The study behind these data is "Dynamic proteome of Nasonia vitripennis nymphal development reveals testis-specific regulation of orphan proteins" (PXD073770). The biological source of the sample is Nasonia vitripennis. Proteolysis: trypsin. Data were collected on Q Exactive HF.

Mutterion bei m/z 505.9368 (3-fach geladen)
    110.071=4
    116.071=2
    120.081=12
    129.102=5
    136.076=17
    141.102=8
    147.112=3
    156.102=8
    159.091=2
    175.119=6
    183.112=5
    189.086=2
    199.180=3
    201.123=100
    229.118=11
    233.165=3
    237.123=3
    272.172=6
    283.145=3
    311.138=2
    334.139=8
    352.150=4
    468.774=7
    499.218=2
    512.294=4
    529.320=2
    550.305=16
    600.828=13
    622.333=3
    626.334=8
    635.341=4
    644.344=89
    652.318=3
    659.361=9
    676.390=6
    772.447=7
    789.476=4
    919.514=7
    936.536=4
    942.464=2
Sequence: DISTYFLFTRPR (99%)
Molecular formula: C71H106N18O19 | Calculated mass: 1514.7882 Da | Precursor mass error: +0.3 ppm | Intensity explained: 85% | Protein match: guanylate cyclase (A0A7M7G4L7) | Protein's organism: Nasonia vitripennis | Observed mass: 1514.789 Da | Order not shown by the fragments: D1-I2, T9-R10
Explained peaks:
    110.071=4 [?]
    116.071=2 [?]
    120.081=12 [F immonium]
    129.102=5 [?]
    136.076=17 [Y immonium]
    141.102=8 [?]
    147.112=3 [?]
    156.102=8 [?]
    159.091=2 [?]
    175.119=6 [y1]
    183.112=5 [?]
    189.086=2 [int(ST)]
    199.180=3 [?]
    201.123=100 [a2]
    229.118=11 [b2]
    233.165=3 [?]
    237.123=3 [?]
    272.172=6 [y2]
    283.145=3 [int(YF-CO)]
    311.138=2 [int(YF)]
    334.139=8 [int(STY-H2O)]
    352.150=4 [int(STY)]
    468.774=7 [y7^2+]
    499.218=2 [int(STYF)]
    512.294=4 [y4-NH3]
    529.320=2 [y4]
    550.305=16 [y8^2+]
    600.828=13 [y9^2+]
    622.333=3 [?]
    626.334=8 [?]
    635.341=4 [y10-H2O^2+]
    644.344=89 [y10^2+]
    652.318=3 [?]
    659.361=9 [y5-NH3]
    676.390=6 [y5]
    772.447=7 [y6-NH3]
    789.476=4 [y6]
    919.514=7 [y7-NH3]
    936.536=4 [y7]
    942.464=2 [?]